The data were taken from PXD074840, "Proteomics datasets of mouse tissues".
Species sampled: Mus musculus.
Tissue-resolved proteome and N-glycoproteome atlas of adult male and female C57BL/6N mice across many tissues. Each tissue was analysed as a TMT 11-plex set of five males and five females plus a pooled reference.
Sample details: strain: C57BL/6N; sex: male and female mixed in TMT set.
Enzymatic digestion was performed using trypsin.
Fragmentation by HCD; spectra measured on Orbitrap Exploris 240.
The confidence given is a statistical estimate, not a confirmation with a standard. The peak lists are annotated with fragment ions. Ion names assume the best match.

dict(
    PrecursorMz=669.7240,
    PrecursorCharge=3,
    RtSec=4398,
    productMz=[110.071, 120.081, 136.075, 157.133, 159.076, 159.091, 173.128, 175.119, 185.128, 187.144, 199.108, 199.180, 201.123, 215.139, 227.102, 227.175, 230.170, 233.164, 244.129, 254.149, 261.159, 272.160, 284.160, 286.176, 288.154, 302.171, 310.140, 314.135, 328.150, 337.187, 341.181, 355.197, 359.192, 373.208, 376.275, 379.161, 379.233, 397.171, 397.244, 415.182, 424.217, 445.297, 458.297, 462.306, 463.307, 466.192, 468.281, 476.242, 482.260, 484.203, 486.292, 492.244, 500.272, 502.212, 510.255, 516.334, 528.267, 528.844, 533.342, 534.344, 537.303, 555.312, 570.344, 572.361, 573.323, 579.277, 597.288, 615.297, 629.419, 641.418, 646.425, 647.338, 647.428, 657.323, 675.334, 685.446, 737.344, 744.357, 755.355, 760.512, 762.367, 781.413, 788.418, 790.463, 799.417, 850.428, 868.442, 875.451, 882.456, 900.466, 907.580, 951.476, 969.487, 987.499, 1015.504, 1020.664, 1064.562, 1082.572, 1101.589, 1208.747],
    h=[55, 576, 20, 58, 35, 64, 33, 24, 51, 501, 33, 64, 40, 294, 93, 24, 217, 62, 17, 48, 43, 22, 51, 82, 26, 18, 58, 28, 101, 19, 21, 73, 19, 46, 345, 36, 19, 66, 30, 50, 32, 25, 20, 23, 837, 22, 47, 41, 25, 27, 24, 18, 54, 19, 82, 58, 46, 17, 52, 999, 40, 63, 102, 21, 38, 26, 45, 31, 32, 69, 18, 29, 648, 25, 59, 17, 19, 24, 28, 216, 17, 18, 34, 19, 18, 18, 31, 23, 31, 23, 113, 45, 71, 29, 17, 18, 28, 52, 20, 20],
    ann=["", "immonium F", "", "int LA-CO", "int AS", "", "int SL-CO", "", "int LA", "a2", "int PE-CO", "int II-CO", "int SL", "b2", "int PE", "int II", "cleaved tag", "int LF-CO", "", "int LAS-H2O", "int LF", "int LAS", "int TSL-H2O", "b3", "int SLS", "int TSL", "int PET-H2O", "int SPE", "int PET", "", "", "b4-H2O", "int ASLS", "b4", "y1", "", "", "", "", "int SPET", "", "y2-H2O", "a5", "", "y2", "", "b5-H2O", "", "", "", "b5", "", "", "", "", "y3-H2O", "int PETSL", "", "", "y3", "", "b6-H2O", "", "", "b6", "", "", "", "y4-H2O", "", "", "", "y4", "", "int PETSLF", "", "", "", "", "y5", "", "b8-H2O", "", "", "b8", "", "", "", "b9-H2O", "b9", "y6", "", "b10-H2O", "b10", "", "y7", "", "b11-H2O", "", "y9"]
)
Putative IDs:
1) TLASLSPETSLFIIASK[TMT6plex] (almost certain, 99%)
Calculated monoisotopic mass: 2006.1502 Da | Precursor error: -0.0 ppm | Bonds covered: 14 of 16 | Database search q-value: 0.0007